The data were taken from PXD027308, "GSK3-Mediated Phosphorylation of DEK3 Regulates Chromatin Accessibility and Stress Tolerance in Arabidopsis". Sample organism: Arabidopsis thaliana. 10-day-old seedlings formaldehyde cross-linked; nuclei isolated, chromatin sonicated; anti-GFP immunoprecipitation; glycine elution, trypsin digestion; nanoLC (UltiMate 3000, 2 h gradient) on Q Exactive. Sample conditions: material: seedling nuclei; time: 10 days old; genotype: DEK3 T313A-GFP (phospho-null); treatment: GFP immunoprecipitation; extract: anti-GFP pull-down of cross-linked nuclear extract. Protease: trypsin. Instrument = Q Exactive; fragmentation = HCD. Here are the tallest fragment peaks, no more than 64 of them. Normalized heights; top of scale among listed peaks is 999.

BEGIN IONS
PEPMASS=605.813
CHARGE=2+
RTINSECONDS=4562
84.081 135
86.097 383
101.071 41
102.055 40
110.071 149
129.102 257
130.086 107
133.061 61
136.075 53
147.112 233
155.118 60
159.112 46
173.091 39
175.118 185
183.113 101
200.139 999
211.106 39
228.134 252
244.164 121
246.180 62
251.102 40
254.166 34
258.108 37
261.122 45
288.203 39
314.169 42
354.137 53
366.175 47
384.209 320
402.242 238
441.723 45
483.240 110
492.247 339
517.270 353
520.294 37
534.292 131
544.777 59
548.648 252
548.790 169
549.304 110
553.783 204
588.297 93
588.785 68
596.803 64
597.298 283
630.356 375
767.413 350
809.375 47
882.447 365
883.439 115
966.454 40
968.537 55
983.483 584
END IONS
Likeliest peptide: NLTDHIDNIR
Confidence: 99%
Elemental formula: C50H83N17O18 | Theoretical neutral mass: 1209.6102 Da | Backbone bonds with an ion: 9 of 9 | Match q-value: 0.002
Fragment assignments:
200.14	a2
983.48	y8
86.10	imm. L/I
630.36	y5
882.45	y7
517.27	y4
767.41	y6
492.25	y8++
384.21	y6++
597.30	prec-NH3++
228.13	b2
402.24	y3
175.12	y1
548.79	y9++
110.07	imm. H
483.24	y8-H2O++
596.80	prec-H2O++
354.14	TDH internal
366.18	DHI internal
809.38	b7
441.72	y7++
966.45	y8-NH3
288.20	y2
211.11	b2-NH3